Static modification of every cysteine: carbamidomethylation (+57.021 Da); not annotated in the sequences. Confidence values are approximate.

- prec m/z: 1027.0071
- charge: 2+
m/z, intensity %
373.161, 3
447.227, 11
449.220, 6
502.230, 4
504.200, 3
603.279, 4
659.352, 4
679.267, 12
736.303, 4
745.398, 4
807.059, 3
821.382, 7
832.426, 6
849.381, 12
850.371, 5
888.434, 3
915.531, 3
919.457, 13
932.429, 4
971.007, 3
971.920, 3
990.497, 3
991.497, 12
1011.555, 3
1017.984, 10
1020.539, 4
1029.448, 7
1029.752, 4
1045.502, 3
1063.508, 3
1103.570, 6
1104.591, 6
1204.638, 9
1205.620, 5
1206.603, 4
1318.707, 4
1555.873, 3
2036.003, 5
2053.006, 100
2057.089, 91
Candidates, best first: {"LGN[+0.9840]DFMGITLASSQAVSNAR": "80%"}
Neutral mass: 2052.000 Da
What each peak is:
mz,ion
447.227,y4
745.398,y7
832.426,y8
919.457,y9
990.497,y10
1103.570,y11
1204.638,y12
659.352,y13^2
679.267,b6
736.303,b7
849.381,b8
1063.508,b10
932.429,b9-18
1045.502,b10-18
821.382,a8
1017.984,precursor-18^2
2053.006,precursor
449.220,internal FMGI

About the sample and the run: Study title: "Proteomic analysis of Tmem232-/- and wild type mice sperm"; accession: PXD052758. This one is from Mus musculus. Sample details: material: sperm from caudal epididymis; time: 8 weeks old; multiplexed genotypes: Tmem232 knockout and wild type. Peptides were generated by digestion with trypsin. Recorded on timsTOF Pro. Fragment peaks have been charge-reduced to 1+ wherever their charge could be determined.